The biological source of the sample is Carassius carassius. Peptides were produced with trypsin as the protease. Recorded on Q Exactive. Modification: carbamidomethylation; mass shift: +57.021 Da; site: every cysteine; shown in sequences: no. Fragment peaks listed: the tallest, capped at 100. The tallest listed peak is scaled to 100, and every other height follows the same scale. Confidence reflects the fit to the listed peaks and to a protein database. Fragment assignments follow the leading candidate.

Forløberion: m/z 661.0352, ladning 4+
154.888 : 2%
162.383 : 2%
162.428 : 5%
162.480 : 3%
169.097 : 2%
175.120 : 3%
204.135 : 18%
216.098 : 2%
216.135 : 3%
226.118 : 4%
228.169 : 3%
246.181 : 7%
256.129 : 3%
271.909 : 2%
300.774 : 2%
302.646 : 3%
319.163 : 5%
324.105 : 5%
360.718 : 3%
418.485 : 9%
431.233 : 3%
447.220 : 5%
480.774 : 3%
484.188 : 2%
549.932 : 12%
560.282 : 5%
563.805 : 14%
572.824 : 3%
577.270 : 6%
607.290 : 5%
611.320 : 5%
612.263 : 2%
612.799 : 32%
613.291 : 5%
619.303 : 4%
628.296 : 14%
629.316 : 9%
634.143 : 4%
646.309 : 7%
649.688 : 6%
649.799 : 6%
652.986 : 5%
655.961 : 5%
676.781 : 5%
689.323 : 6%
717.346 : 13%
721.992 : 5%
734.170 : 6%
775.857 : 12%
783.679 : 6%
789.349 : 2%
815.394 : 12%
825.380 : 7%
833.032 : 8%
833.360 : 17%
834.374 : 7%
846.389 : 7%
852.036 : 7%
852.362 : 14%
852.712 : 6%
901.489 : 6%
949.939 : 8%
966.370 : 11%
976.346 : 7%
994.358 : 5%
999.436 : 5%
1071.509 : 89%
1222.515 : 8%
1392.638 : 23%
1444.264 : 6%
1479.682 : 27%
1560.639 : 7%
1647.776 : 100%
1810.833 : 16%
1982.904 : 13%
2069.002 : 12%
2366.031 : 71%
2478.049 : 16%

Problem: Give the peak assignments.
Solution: 204.135 y2; 319.163 y3; 447.220 y5; 646.309 y8; 717.346 y9; 846.389 y10; 1071.509 y12; 1392.638 y15; 1479.682 y16; 775.857 y17^2+; 1647.776 y18; 549.932 y18^3+; 1810.833 y19; 721.992 y22^3+; 2366.031 y24; 789.349 y24^3+; 833.032 y25^3+; 852.036 y26^3+; 994.358 b9; 628.296 y8-H2O; 815.394 y18-H2O^2+; 976.346 b9-H2O; 966.370 a9; 169.097 PA internal; 226.118 PQ internal; 256.129 PAS internal; 577.270 PASPSH internal; 833.360 y25^3+ iso1

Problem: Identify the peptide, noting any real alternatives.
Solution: SGMSDEHSYPASPSHPQEAGAAGADGK
P(correct): 99%

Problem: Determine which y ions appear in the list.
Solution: y2, y3, y5, y8, y9, y10, y12, y15, y16, y17, y18, y19, y22, y24, y25 and y26.